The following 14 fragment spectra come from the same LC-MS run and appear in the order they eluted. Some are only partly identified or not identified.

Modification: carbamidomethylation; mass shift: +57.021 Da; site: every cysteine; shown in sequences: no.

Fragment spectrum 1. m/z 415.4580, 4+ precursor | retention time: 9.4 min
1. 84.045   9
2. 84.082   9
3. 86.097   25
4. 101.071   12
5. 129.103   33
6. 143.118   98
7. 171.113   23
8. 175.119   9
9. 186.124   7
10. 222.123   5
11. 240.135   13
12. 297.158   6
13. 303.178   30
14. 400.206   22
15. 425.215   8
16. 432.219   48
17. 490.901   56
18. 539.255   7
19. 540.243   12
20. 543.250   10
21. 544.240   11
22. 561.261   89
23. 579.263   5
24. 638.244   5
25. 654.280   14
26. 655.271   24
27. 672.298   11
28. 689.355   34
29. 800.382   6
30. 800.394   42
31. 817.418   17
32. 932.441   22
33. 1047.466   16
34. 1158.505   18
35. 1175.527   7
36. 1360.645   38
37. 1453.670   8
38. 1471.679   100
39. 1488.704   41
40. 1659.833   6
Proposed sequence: GLQGKQDDQKEEGAR
Probability correct: 99%
Error: +0.6 ppm
Matched intensity: 78%
Organism: Bos taurus
Stretches of unproven order: G1-L2, G4-K5, G13-A14
Fragment matches:
1. 84.045   9 immonium E-18
2. 84.082   9 immonium K-17
3. 86.097   25 immonium L/I
4. 101.071   12 immonium Q
5. 129.103   33 unknown
6. 143.118   98 a2
7. 171.113   23 b2
8. 175.119   9 y1
9. 186.124   7 internal-GK
10. 222.123   5 unknown
11. 240.135   13 unknown
12. 297.158   6 unknown
13. 303.178   30 y3
14. 400.206   22 y7-18(2+)
15. 425.215   8 unknown
16. 432.219   48 y4
17. 490.901   56 unknown
18. 539.255   7 unknown
19. 540.243   12 unknown
20. 543.250   10 y5-18
21. 544.240   11 y5-17
22. 561.261   89 y5
23. 579.263   5 y10-18(2+)
24. 638.244   5 unknown
25. 654.280   14 unknown
26. 655.271   24 unknown
27. 672.298   11 unknown
28. 689.355   34 y6
29. 800.382   6 unknown
30. 800.394   42 y7-17
31. 817.418   17 y7
32. 932.441   22 y8
33. 1047.466   16 y9
34. 1158.505   18 y10-17
35. 1175.527   7 y10
36. 1360.645   38 y12
37. 1453.670   8 unknown
38. 1471.679   100 y13-17
39. 1488.704   41 y13
40. 1659.833   6 unknown

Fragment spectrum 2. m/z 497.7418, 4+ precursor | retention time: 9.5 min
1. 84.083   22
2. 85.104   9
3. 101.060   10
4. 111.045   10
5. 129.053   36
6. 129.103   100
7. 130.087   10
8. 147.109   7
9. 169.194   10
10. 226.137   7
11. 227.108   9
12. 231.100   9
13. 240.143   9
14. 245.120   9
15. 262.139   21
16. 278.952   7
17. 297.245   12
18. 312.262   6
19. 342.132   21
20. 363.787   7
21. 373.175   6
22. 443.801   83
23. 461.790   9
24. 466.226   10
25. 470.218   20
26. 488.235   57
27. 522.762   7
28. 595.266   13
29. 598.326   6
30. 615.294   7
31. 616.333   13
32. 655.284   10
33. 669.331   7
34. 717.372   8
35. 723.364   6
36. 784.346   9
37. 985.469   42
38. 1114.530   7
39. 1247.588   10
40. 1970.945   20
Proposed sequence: EEKPEKDAQDTTKPEDK
Probability correct: 90%
Error: -0.1 ppm
Matched intensity: 48%
Organism: Bos taurus
Stretches of unproven order: E1-K6, D7-T11, P14-E15, D16-K17
Fragment matches:
1. 84.083   22 unknown
2. 85.104   9 unknown
3. 101.060   10 unknown
4. 111.045   10 unknown
5. 129.053   36 unknown
6. 129.103   100 y1-18
7. 130.087   10 y1-17
8. 147.109   7 unknown
9. 169.194   10 unknown
10. 226.137   7 unknown
11. 227.108   9 unknown
12. 231.100   9 a2
13. 240.143   9 unknown
14. 245.120   9 unknown
15. 262.139   21 y2
16. 278.952   7 unknown
17. 297.245   12 unknown
18. 312.262   6 unknown
19. 342.132   21 internal-PED
20. 363.787   7 unknown
21. 373.175   6 y3-18
22. 443.801   83 unknown
23. 461.790   9 unknown
24. 466.226   10 b4-18
25. 470.218   20 y4-18
26. 488.235   57 y4
27. 522.762   7 unknown
28. 595.266   13 b5-18
29. 598.326   6 y5-18
30. 615.294   7 y11-18(2+)
31. 616.333   13 y5
32. 655.284   10 unknown
33. 669.331   7 unknown
34. 717.372   8 y6
35. 723.364   6 b6-18
36. 784.346   9 unknown
37. 985.469   42 unknown
38. 1114.530   7 y10-18
39. 1247.588   10 y11
40. 1970.945   20 unknown

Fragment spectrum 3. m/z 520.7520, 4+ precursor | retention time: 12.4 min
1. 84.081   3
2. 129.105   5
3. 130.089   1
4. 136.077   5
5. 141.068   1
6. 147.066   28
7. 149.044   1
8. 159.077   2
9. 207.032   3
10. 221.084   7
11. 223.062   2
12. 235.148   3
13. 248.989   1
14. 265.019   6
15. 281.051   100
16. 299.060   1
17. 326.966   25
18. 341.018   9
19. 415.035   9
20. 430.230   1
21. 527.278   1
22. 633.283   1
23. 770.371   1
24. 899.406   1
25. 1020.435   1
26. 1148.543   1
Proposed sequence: GEPPEGKGDSVKEEGGPPEGK
Probability correct: 60%
Fragment matches:
1. 84.081   3 immonium K-17
2. 129.105   5 unknown
3. 130.089   1 unknown
4. 136.077   5 unknown
5. 141.068   1 unknown
6. 147.066   28 unknown
7. 149.044   1 unknown
8. 159.077   2 a2
9. 207.032   3 unknown
10. 221.084   7 unknown
11. 223.062   2 unknown
12. 235.148   3 unknown
13. 248.989   1 unknown
14. 265.019   6 unknown
15. 281.051   100 unknown
16. 299.060   1 unknown
17. 326.966   25 unknown
18. 341.018   9 unknown
19. 415.035   9 unknown
20. 430.230   1 y4
21. 527.278   1 y5
22. 633.283   1 unknown
23. 770.371   1 y8
24. 899.406   1 y9
25. 1020.435   1 unknown
26. 1148.543   1 unknown

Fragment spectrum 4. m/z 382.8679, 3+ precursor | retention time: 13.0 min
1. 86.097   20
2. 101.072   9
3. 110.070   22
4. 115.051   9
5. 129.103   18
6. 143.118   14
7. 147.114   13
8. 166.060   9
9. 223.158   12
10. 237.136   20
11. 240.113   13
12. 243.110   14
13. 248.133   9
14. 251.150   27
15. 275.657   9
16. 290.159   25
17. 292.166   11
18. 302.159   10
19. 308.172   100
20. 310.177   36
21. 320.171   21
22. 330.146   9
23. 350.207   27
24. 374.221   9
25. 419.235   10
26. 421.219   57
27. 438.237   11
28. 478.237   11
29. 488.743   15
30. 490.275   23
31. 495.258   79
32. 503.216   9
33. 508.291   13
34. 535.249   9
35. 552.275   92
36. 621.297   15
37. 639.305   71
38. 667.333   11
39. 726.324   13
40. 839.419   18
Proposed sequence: AVHLSSGGQYK
Probability correct: 99%
Error: -0.9 ppm
Matched intensity: 78%
Organism: Bos taurus
Stretches of unproven order: A1-V2, L4-S5
Fragment matches:
1. 86.097   20 immonium L/I
2. 101.072   9 immonium Q
3. 110.070   22 immonium H
4. 115.051   9 internal-GG
5. 129.103   18 y1-18
6. 143.118   14 a2
7. 147.114   13 y1
8. 166.060   9 unknown
9. 223.158   12 internal-HL-28
10. 237.136   20 internal-VH
11. 240.113   13 unknown
12. 243.110   14 internal-GGQ
13. 248.133   9 y4(2+)
14. 251.150   27 internal-HL
15. 275.657   9 unknown
16. 290.159   25 b3-18
17. 292.166   11 y2-18
18. 302.159   10 unknown
19. 308.172   100 b3
20. 310.177   36 y2
21. 320.171   21 unknown
22. 330.146   9 unknown
23. 350.207   27 unknown
24. 374.221   9 unknown
25. 419.235   10 unknown
26. 421.219   57 unknown
27. 438.237   11 y3
28. 478.237   11 y4-17
29. 488.743   15 y9(2+)
30. 490.275   23 b5-18
31. 495.258   79 y4
32. 503.216   9 unknown
33. 508.291   13 b5
34. 535.249   9 y5-17
35. 552.275   92 y5
36. 621.297   15 y6-18
37. 639.305   71 y6
38. 667.333   11 unknown
39. 726.324   13 unknown
40. 839.419   18 y8

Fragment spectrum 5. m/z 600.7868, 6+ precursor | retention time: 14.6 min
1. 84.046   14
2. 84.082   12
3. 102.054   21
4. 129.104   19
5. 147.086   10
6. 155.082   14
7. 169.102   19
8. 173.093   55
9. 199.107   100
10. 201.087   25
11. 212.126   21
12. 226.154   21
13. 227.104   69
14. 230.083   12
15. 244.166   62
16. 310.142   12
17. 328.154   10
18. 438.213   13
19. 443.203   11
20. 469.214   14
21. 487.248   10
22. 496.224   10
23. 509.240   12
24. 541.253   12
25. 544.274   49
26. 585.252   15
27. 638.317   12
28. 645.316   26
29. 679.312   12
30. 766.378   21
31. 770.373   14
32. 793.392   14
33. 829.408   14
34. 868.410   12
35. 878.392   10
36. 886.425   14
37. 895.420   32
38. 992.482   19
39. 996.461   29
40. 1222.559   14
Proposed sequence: AEPEPTEGAEGKPEPPKDAEQEPAAASGPSTGGDAPK
Probability correct: 60%
Fragment matches:
1. 84.046   14 immonium E-18
2. 84.082   12 immonium K-17
3. 102.054   21 immonium E
4. 129.104   19 y1-18
5. 147.086   10 unknown
6. 155.082   14 unknown
7. 169.102   19 unknown
8. 173.093   55 a2
9. 199.107   100 unknown
10. 201.087   25 b2
11. 212.126   21 unknown
12. 226.154   21 y2-18
13. 227.104   69 unknown
14. 230.083   12 unknown
15. 244.166   62 y2
16. 310.142   12 unknown
17. 328.154   10 unknown
18. 438.213   13 unknown
19. 443.203   11 unknown
20. 469.214   14 unknown
21. 487.248   10 y5
22. 496.224   10 unknown
23. 509.240   12 unknown
24. 541.253   12 unknown
25. 544.274   49 y6
26. 585.252   15 internal-PTEGAE
27. 638.317   12 internal-PPKDAE
28. 645.316   26 y7
29. 679.312   12 unknown
30. 766.378   21 unknown
31. 770.373   14 unknown
32. 793.392   14 unknown
33. 829.408   14 y9
34. 868.410   12 y10-18
35. 878.392   10 unknown
36. 886.425   14 y10
37. 895.420   32 unknown
38. 992.482   19 y21(2+)
39. 996.461   29 unknown
40. 1222.559   14 unknown

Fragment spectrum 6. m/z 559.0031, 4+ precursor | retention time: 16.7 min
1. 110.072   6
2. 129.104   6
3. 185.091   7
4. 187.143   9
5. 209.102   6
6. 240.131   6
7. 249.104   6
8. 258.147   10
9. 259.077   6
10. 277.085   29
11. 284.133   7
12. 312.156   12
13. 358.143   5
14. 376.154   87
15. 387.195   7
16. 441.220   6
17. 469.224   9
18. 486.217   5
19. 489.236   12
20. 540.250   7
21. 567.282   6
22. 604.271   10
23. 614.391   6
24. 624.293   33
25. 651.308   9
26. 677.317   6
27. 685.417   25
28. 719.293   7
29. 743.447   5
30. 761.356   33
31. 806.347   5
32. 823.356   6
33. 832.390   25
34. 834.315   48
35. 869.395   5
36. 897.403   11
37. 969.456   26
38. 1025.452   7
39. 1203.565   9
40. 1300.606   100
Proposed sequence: M[Oxidation]EVIDDDVPSFHAHGYQEK
Probability correct: 99%
Error: +1.8 ppm
Matched intensity: 78%
Organism: Bos taurus
Stretches of unproven order: M1-E2, S10-F11, Y16-K19
Fragment matches:
1. 110.072   6 immonium H
2. 129.104   6 unknown
3. 185.091   7 internal-PS
4. 187.143   9 unknown
5. 209.102   6 internal-HA
6. 240.131   6 unknown
7. 249.104   6 unknown
8. 258.147   10 y2-18
9. 259.077   6 b2-18
10. 277.085   29 b2
11. 284.133   7 unknown
12. 312.156   12 b3-64
13. 358.143   5 b3-18
14. 376.154   87 b3
15. 387.195   7 unknown
16. 441.220   6 unknown
17. 469.224   9 unknown
18. 486.217   5 unknown
19. 489.236   12 b4
20. 540.250   7 unknown
21. 567.282   6 y4
22. 604.271   10 b5
23. 614.391   6 unknown
24. 624.293   33 y5
25. 651.308   9 unknown
26. 677.317   6 internal-PSFHAH
27. 685.417   25 unknown
28. 719.293   7 b6
29. 743.447   5 unknown
30. 761.356   33 y6
31. 806.347   5 y14-18(2+)
32. 823.356   6 unknown
33. 832.390   25 y7
34. 834.315   48 b7
35. 869.395   5 unknown
36. 897.403   11 unknown
37. 969.456   26 y8
38. 1025.452   7 unknown
39. 1203.565   9 y10
40. 1300.606   100 y11

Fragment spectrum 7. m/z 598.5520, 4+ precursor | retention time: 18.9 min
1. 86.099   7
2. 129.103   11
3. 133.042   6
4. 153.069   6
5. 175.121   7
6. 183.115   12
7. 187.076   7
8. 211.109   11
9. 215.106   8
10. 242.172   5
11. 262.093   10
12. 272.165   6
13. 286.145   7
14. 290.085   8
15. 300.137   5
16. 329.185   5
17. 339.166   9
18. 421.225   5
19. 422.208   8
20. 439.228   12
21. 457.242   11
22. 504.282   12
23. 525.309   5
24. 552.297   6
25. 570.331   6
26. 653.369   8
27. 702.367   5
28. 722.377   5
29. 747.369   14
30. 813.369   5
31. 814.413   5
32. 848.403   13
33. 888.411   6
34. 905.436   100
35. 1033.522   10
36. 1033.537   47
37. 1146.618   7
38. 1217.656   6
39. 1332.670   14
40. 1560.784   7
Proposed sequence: QVQTLTCEVDALKGTNESLER
Probability correct: 99%
Error: +1.7 ppm
Matched intensity: 62%
Organism: Bos taurus
Stretches of unproven order: Q1-T4, T6-C7, E8-V9, N16-E17, S18-E20
Fragment matches:
1. 86.099   7 immonium L/I
2. 129.103   11 unknown
3. 133.042   6 unknown
4. 153.069   6 unknown
5. 175.121   7 y1
6. 183.115   12 unknown
7. 187.076   7 unknown
8. 211.109   11 b2-17
9. 215.106   8 unknown
10. 242.172   5 unknown
11. 262.093   10 unknown
12. 272.165   6 unknown
13. 286.145   7 unknown
14. 290.085   8 internal-CE
15. 300.137   5 unknown
16. 329.185   5 internal-VQT
17. 339.166   9 b3-17
18. 421.225   5 unknown
19. 422.208   8 unknown
20. 439.228   12 b4-18
21. 457.242   11 b4
22. 504.282   12 y4
23. 525.309   5 unknown
24. 552.297   6 unknown
25. 570.331   6 b5
26. 653.369   8 b6-18
27. 702.367   5 unknown
28. 722.377   5 unknown
29. 747.369   14 y6
30. 813.369   5 unknown
31. 814.413   5 b15-17(2+)
32. 848.403   13 y7
33. 888.411   6 y8-17
34. 905.436   100 y8
35. 1033.522   10 y9
36. 1033.537   47 unknown
37. 1146.618   7 y10
38. 1217.656   6 y11
39. 1332.670   14 y12
40. 1560.784   7 y14

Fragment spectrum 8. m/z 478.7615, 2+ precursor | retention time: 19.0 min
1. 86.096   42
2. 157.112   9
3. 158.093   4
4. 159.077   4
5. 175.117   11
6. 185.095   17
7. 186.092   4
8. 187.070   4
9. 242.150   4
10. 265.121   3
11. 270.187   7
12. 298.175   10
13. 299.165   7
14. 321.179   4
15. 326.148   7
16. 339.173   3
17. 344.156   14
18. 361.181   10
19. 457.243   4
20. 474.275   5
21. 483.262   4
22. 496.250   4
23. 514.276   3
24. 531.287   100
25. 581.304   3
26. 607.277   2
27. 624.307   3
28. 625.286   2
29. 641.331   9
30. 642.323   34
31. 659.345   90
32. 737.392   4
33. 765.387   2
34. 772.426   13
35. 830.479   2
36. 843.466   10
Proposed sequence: LSPQATPSR
Probability correct: 75%
Fragment matches:
1. 86.096   42 immonium L/I
2. 157.112   9 unknown
3. 158.093   4 y1-17
4. 159.077   4 unknown
5. 175.117   11 y1
6. 185.095   17 unknown
7. 186.092   4 unknown
8. 187.070   4 unknown
9. 242.150   4 unknown
10. 265.121   3 unknown
11. 270.187   7 unknown
12. 298.175   10 b3
13. 299.165   7 unknown
14. 321.179   4 unknown
15. 326.148   7 unknown
16. 339.173   3 unknown
17. 344.156   14 unknown
18. 361.181   10 unknown
19. 457.243   4 unknown
20. 474.275   5 unknown
21. 483.262   4 unknown
22. 496.250   4 unknown
23. 514.276   3 unknown
24. 531.287   100 y5
25. 581.304   3 b6-17
26. 607.277   2 unknown
27. 624.307   3 unknown
28. 625.286   2 unknown
29. 641.331   9 y6-18
30. 642.323   34 y6-17
31. 659.345   90 y6
32. 737.392   4 unknown
33. 765.387   2 b8-17
34. 772.426   13 unknown
35. 830.479   2 unknown
36. 843.466   10 unknown

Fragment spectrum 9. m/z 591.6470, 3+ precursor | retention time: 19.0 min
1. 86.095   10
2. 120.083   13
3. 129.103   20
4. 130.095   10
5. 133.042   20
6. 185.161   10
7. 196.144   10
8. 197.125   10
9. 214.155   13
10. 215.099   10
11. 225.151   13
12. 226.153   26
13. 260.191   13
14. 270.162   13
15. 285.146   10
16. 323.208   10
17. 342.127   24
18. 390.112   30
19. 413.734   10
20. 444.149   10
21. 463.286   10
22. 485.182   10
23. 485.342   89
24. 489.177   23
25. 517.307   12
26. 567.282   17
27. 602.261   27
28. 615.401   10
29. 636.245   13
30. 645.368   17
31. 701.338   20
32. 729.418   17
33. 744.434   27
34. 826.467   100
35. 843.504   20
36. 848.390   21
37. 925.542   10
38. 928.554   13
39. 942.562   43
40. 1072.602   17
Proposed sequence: VLCGGDVFVPEDPKLK
Probability correct: 90%
Error: +0.7 ppm
Matched intensity: 53%
Organism: Bos taurus
Stretches of unproven order: V1-D6, E11-D12, P13-K16
Fragment matches:
1. 86.095   10 immonium L/I
2. 120.083   13 immonium F
3. 129.103   20 y1-18
4. 130.095   10 unknown
5. 133.042   20 immonium C(cam)
6. 185.161   10 unknown
7. 196.144   10 unknown
8. 197.125   10 unknown
9. 214.155   13 unknown
10. 215.099   10 unknown
11. 225.151   13 unknown
12. 226.153   26 internal-PK
13. 260.191   13 unknown
14. 270.162   13 unknown
15. 285.146   10 unknown
16. 323.208   10 unknown
17. 342.127   24 internal-PED
18. 390.112   30 unknown
19. 413.734   10 y7(2+)
20. 444.149   10 unknown
21. 463.286   10 unknown
22. 485.182   10 unknown
23. 485.342   89 y4
24. 489.177   23 unknown
25. 517.307   12 unknown
26. 567.282   17 unknown
27. 602.261   27 b6
28. 615.401   10 unknown
29. 636.245   13 unknown
30. 645.368   17 unknown
31. 701.338   20 b7
32. 729.418   17 y6
33. 744.434   27 unknown
34. 826.467   100 y7
35. 843.504   20 unknown
36. 848.390   21 b8
37. 925.542   10 y8
38. 928.554   13 unknown
39. 942.562   43 unknown
40. 1072.602   17 y9

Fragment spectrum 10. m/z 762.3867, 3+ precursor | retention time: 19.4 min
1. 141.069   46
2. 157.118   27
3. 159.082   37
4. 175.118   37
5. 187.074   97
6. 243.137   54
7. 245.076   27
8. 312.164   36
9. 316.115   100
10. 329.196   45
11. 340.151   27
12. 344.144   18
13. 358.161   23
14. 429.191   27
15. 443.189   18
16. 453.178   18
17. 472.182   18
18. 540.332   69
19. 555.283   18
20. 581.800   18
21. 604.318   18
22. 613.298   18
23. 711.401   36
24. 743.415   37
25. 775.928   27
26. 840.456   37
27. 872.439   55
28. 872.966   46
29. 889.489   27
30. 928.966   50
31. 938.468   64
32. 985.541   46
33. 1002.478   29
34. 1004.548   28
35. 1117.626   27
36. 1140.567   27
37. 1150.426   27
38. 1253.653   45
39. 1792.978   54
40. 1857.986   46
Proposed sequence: ADEILEETLLRGPEDM[Oxidation]KPGR
Probability correct: 90%
Error: +0.6 ppm
Matched intensity: 50%
Organism: Bos taurus
Stretches of unproven order: A1-D2, E6-R11, G12-D15, M16-K17, P18-G19
Fragment matches:
1. 141.069   46 unknown
2. 157.118   27 unknown
3. 159.082   37 unknown
4. 175.118   37 y1
5. 187.074   97 b2
6. 243.137   54 unknown
7. 245.076   27 internal-DE
8. 312.164   36 y3-17
9. 316.115   100 b3
10. 329.196   45 y3
11. 340.151   27 internal-DEI-18
12. 344.144   18 unknown
13. 358.161   23 internal-DEI
14. 429.191   27 b4
15. 443.189   18 unknown
16. 453.178   18 unknown
17. 472.182   18 unknown
18. 540.332   69 unknown
19. 555.283   18 unknown
20. 581.800   18 unknown
21. 604.318   18 y5
22. 613.298   18 unknown
23. 711.401   36 unknown
24. 743.415   37 unknown
25. 775.928   27 unknown
26. 840.456   37 unknown
27. 872.439   55 y15(2+)
28. 872.966   46 unknown
29. 889.489   27 unknown
30. 928.966   50 y16(2+)
31. 938.468   64 y9-64
32. 985.541   46 y17(2+)
33. 1002.478   29 y9
34. 1004.548   28 unknown
35. 1117.626   27 unknown
36. 1140.567   27 y10-18
37. 1150.426   27 unknown
38. 1253.653   45 y11-18
39. 1792.978   54 unknown
40. 1857.986   46 unknown

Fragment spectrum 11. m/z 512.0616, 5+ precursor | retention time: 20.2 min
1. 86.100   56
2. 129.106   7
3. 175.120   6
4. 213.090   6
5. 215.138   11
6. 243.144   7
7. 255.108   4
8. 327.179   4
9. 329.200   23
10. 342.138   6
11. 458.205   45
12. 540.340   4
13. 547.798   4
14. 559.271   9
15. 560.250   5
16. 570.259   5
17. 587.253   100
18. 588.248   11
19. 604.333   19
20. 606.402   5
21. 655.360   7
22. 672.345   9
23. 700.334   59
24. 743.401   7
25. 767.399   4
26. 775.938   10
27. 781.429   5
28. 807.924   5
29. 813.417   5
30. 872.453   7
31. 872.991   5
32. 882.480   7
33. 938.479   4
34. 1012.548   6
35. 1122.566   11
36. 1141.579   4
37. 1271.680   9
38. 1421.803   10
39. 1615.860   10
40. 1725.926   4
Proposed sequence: DRADEILEETLLRGPEDM[Oxidation]KPGR
Probability correct: 90%
Error: +2.6 ppm
Matched intensity: 70%
Organism: Bos taurus
Stretches of unproven order: D1-D4, T10-L11, L12-D17, M18-K19, P20-G21
Fragment matches:
1. 86.100   56 immonium L/I
2. 129.106   7 unknown
3. 175.120   6 y1
4. 213.090   6 unknown
5. 215.138   11 unknown
6. 243.144   7 unknown
7. 255.108   4 b2-17
8. 327.179   4 unknown
9. 329.200   23 y3
10. 342.138   6 unknown
11. 458.205   45 b4
12. 540.340   4 unknown
13. 547.798   4 unknown
14. 559.271   9 unknown
15. 560.250   5 unknown
16. 570.259   5 unknown
17. 587.253   100 b5
18. 588.248   11 unknown
19. 604.333   19 y5
20. 606.402   5 unknown
21. 655.360   7 y6-64
22. 672.345   9 unknown
23. 700.334   59 b6
24. 743.401   7 y13(2+)
25. 767.399   4 unknown
26. 775.938   10 unknown
27. 781.429   5 unknown
28. 807.924   5 y14(2+)
29. 813.417   5 b7
30. 872.453   7 y15(2+)
31. 872.991   5 unknown
32. 882.480   7 unknown
33. 938.479   4 y9-64
34. 1012.548   6 unknown
35. 1122.566   11 unknown
36. 1141.579   4 unknown
37. 1271.680   9 y11
38. 1421.803   10 y13-64
39. 1615.860   10 unknown
40. 1725.926   4 unknown

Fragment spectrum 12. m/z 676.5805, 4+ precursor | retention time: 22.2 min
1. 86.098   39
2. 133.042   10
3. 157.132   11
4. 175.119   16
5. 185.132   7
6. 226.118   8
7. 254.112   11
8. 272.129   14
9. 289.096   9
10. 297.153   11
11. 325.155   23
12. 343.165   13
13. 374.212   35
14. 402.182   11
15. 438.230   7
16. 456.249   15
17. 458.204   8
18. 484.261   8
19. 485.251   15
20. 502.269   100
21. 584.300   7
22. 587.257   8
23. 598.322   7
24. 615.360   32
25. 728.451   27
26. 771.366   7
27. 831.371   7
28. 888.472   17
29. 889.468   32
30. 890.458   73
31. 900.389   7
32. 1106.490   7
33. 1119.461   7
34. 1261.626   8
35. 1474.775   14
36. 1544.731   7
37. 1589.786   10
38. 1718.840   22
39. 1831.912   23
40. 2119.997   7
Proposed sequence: EAAALQCQLEDGREMICLLQAQR
Probability correct: 99%
Error: -0.3 ppm
Matched intensity: 71%
Organism: Bos taurus
Stretches of unproven order: E1-A3, C7-Q8, G12-R13, E14-I16, A21-Q22
Fragment matches:
1. 86.098   39 immonium L/I
2. 133.042   10 immonium C(cam)
3. 157.132   11 unknown
4. 175.119   16 y1
5. 185.132   7 unknown
6. 226.118   8 unknown
7. 254.112   11 b3-18
8. 272.129   14 b3
9. 289.096   9 internal-QC
10. 297.153   11 unknown
11. 325.155   23 b4-18
12. 343.165   13 b4
13. 374.212   35 y3
14. 402.182   11 internal-LQC
15. 438.230   7 b5-18
16. 456.249   15 b5
17. 458.204   8 unknown
18. 484.261   8 y4-18
19. 485.251   15 y4-17
20. 502.269   100 y4
21. 584.300   7 b6
22. 587.257   8 unknown
23. 598.322   7 y5-17
24. 615.360   32 y5
25. 728.451   27 y6
26. 771.366   7 unknown
27. 831.371   7 unknown
28. 888.472   17 y7
29. 889.468   32 unknown
30. 890.458   73 unknown
31. 900.389   7 unknown
32. 1106.490   7 unknown
33. 1119.461   7 unknown
34. 1261.626   8 y10
35. 1474.775   14 y12
36. 1544.731   7 unknown
37. 1589.786   10 y13
38. 1718.840   22 y14
39. 1831.912   23 y15
40. 2119.997   7 y17

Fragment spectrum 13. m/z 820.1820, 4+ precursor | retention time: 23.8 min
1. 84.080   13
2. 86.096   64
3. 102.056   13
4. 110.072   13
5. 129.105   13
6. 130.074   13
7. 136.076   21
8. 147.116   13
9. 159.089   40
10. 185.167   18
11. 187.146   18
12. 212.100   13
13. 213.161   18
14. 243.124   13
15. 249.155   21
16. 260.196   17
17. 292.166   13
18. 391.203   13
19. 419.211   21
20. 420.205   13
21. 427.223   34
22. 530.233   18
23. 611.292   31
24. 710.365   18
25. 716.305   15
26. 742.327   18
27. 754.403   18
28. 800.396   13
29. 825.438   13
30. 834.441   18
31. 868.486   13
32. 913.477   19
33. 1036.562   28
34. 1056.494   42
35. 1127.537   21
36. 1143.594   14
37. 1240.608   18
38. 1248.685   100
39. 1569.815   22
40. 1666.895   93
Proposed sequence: IVNPTLDSLTLEWEPPSHPNGILTEYTLK
Probability correct: 60%
Fragment matches:
1. 84.080   13 immonium K-17
2. 86.096   64 immonium L/I
3. 102.056   13 immonium E
4. 110.072   13 immonium H
5. 129.105   13 unknown
6. 130.074   13 unknown
7. 136.076   21 immonium Y
8. 147.116   13 unknown
9. 159.089   40 unknown
10. 185.167   18 a2
11. 187.146   18 unknown
12. 212.100   13 unknown
13. 213.161   18 b2
14. 243.124   13 unknown
15. 249.155   21 unknown
16. 260.196   17 y2
17. 292.166   13 unknown
18. 391.203   13 unknown
19. 419.211   21 unknown
20. 420.205   13 unknown
21. 427.223   34 internal-PTLD
22. 530.233   18 unknown
23. 611.292   31 unknown
24. 710.365   18 unknown
25. 716.305   15 unknown
26. 742.327   18 unknown
27. 754.403   18 y6
28. 800.396   13 unknown
29. 825.438   13 y15-17(2+)
30. 834.441   18 unknown
31. 868.486   13 unknown
32. 913.477   19 unknown
33. 1036.562   28 b10-18
34. 1056.494   42 unknown
35. 1127.537   21 unknown
36. 1143.594   14 unknown
37. 1240.608   18 unknown
38. 1248.685   100 y11
39. 1569.815   22 y14
40. 1666.895   93 y15

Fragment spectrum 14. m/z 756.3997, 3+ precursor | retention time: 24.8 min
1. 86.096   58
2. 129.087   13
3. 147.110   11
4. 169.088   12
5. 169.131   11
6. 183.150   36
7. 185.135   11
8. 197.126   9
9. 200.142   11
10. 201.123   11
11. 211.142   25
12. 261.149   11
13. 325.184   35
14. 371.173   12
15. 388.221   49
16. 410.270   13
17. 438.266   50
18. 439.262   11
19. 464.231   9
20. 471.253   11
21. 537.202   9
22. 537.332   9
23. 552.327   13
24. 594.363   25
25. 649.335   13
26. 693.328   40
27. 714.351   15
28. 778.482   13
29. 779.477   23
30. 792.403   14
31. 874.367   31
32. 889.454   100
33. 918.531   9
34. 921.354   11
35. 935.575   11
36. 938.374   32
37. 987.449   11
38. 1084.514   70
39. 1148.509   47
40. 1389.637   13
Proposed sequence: LDLPINIVGLAPLCENM[Oxidation]PSGK
Probability correct: 90%
Error: +3.1 ppm
Matched intensity: 42%
Organism: Bos taurus
Stretches of unproven order: L1-P4, I5-I7, G9-A11, P12-L13, C14-M17, P18-K21
Fragment matches:
1. 86.096   58 immonium L/I
2. 129.087   13 unknown
3. 147.110   11 unknown
4. 169.088   12 unknown
5. 169.131   11 unknown
6. 183.150   36 unknown
7. 185.135   11 unknown
8. 197.126   9 unknown
9. 200.142   11 unknown
10. 201.123   11 a2
11. 211.142   25 unknown
12. 261.149   11 unknown
13. 325.184   35 unknown
14. 371.173   12 internal-PLC
15. 388.221   49 y4
16. 410.270   13 unknown
17. 438.266   50 unknown
18. 439.262   11 b4
19. 464.231   9 unknown
20. 471.253   11 unknown
21. 537.202   9 unknown
22. 537.332   9 unknown
23. 552.327   13 unknown
24. 594.363   25 internal-PINIVG
25. 649.335   13 unknown
26. 693.328   40 unknown
27. 714.351   15 unknown
28. 778.482   13 unknown
29. 779.477   23 b7
30. 792.403   14 y15-18(2+)
31. 874.367   31 unknown
32. 889.454   100 unknown
33. 918.531   9 b9-17
34. 921.354   11 y8-17
35. 935.575   11 unknown
36. 938.374   32 y8
37. 987.449   11 unknown
38. 1084.514   70 y10-64
39. 1148.509   47 y10
40. 1389.637   13 y13

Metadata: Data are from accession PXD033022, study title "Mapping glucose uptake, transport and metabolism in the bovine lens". In terms of species, the sample is from Bos taurus. The study maps glucose uptake, transport and metabolism across regions of ex vivo cultured bovine lenses, using MALDI imaging of stable isotope-labelled glucose metabolites over incubation times. A gel-based proteomics arm detects glucose transporters (GLUTs) in micro-dissected epithelium and fibre cell regions of fresh lenses. Lens regions micro-dissected, homogenised, SDS-PAGE; 53 kDa band excised, in-gel trypsin digestion; nano C18 LC-MS/MS on TripleTOF, data-dependent acquisition, ProteinPilot search against bovine UniProt. Protein cleavage by trypsin. For these measurements the instrument was TripleTOF 5600.